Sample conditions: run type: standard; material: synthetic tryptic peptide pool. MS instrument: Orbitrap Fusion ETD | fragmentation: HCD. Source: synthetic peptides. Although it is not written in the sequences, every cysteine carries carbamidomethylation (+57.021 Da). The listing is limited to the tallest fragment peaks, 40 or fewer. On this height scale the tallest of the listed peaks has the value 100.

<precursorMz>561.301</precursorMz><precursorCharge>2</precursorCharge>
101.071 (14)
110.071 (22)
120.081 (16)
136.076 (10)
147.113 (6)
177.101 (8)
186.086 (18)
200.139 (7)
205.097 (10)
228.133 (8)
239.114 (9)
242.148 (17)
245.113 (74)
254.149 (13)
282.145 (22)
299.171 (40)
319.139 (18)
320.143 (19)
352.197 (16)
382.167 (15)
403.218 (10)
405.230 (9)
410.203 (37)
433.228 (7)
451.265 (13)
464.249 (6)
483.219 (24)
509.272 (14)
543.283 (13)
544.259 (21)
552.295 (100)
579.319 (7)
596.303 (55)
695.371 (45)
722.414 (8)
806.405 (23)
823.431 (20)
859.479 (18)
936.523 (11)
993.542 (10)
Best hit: QGLQVLTHPE, probability 99%
Modifications: none; Molecular formula: C49H80N14O16; Monoisotopic mass: 1120.5877 Da; Matched intensity: 80%; Cleavages seen: 8 of 9; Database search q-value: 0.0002; Measured neutral mass: 1120.587 Da; Peptide ends: one end was not made by the enzyme
Peaks accounted for: 101.071 (a1+), 110.071 (immonium H), 186.086 (b2+), 200.139 (internal-QV-CO), 228.133 (internal-QV), 239.114 (internal-TH), 242.148 (internal-LQ), 245.113 (y2+), 282.145 (b3-NH3+), 299.171 (b3+), 352.197 (internal-LTH), 382.167 (y3+), 403.218 (y7-H2O++), 410.203 (b4-NH3+), 451.265 (internal-VLTH), 483.219 (y4+), 509.272 (b5-NH3+), 552.295 (parent-H2O++), 596.303 (y5+), 695.371 (y6+), 722.414 (b7-H2O+), 806.405 (y7-NH3+), 823.431 (y7+), 859.479 (b8-H2O+), 936.523 (y8+), 993.542 (y9+)